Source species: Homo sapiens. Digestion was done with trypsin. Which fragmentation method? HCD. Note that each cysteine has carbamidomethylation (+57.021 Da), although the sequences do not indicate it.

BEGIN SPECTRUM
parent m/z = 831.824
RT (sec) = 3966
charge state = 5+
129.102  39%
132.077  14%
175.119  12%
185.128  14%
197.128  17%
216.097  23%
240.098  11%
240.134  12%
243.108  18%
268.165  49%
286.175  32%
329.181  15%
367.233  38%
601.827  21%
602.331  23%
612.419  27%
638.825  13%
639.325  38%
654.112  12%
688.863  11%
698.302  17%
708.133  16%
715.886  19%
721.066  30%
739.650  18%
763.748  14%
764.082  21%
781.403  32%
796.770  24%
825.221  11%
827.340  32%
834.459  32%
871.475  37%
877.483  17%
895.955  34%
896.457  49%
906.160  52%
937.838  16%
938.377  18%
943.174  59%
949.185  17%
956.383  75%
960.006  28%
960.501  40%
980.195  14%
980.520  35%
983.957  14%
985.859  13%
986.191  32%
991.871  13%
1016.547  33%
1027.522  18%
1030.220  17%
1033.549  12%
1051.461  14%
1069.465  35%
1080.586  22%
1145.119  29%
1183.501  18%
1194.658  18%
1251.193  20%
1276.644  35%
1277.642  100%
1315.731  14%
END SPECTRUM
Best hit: [-17.0265]-QLDDKDEEINQQSQLVEKLKTQMLDQEELLASTRR, probability 0.99
Chemical formula: C174H292N50O65S
Backbone bonds with an ion: 17 of 34
Protein: Kinesin-1 heavy chain (KIF5B, P33176)
Species: Homo sapiens
Precursor neutral mass: 4154.084 Da
Order taken from the database: Q1-D6, S13-Q14, T21-Q22, L24-D25, Q26-R34
Fragment matches: 175.119 -> y(1), 197.128 -> a(2), 329.181 -> int(SQL), 601.827 -> y(10)++, 602.331 -> y(10)++ M+1, 698.302 -> b(6), 715.886 -> y(12)++, 763.748 -> y(19)+++, 764.082 -> y(19)+++ M+1, 781.403 -> y(13)++, 796.770 -> y(20)+++, 827.340 -> b(7), 834.459 -> y(21)+++, 895.955 -> y(15)++, 896.457 -> y(15)++ M+1, 906.160 -> y(23)+++, 938.377 -> b(8)-H2O, 956.383 -> b(8), 960.006 -> y(16)++, 960.501 -> y(16)++ M+1, 1016.547 -> y(17)++, 1051.461 -> b(9)-H2O, 1069.465 -> b(9), 1080.586 -> y(18)++, 1145.119 -> y(19)++, 1183.501 -> b(10), 1194.658 -> y(20)++, 1251.193 -> y(21)++